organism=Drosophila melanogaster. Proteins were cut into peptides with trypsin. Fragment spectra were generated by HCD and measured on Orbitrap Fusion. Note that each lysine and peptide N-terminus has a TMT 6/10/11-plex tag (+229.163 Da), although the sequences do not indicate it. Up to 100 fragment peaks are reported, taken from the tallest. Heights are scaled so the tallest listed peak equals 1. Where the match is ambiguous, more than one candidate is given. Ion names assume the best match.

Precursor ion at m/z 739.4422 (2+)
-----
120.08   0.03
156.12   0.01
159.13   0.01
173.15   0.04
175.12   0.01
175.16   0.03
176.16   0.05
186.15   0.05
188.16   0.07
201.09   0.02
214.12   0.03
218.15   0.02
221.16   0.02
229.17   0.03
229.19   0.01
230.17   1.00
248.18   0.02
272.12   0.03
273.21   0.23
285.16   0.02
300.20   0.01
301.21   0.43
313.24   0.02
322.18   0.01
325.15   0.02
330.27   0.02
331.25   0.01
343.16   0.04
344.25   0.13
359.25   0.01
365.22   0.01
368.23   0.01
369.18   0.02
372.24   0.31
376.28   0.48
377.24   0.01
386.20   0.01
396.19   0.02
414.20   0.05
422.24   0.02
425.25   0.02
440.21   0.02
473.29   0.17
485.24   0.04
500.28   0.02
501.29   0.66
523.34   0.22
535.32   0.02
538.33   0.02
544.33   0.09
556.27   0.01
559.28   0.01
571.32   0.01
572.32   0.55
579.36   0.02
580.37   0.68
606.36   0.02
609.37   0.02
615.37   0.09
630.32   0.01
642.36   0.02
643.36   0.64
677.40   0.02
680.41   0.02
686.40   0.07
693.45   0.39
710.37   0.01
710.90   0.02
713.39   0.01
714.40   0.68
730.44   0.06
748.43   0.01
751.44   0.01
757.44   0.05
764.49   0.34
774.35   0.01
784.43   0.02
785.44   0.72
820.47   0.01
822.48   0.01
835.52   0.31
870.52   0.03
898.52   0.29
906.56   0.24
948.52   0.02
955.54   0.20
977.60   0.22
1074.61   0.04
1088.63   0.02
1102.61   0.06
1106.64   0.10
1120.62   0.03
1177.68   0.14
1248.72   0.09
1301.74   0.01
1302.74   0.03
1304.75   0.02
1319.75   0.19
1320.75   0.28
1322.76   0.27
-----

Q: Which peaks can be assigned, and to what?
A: {"120.08": "imm. F", "201.09": "int. AE", "214.12": "int. AAA", "230.17": "whole tag", "272.12": "int. AEA", "273.21": "a1", "285.16": "int. AAAA", "301.21": "b1", "343.16": "int. AEAA", "344.25": "a2", "359.25": "y1-NH3", "372.24": "b2", "376.28": "y1", "473.29": "a3", "501.29": "b3", "523.34": "y2", "544.33": "a4", "572.32": "b4", "580.37": "y3", "615.37": "a5", "643.36": "b5", "686.40": "a6", "693.45": "y4", "714.40": "b6", "730.44": "prec-H2O++", "757.44": "a7", "764.49": "y5", "785.44": "b7", "835.52": "y6", "870.52": "a8", "898.52": "b8", "906.56": "y7", "955.54": "b9", "977.60": "y8", "1074.61": "a10", "1088.63": "y9-H2O", "1102.61": "b10", "1106.64": "y9", "1177.68": "y10"}

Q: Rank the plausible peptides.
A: AAEAAAALGFK
Match probability: 99%
Alternatives: none in contention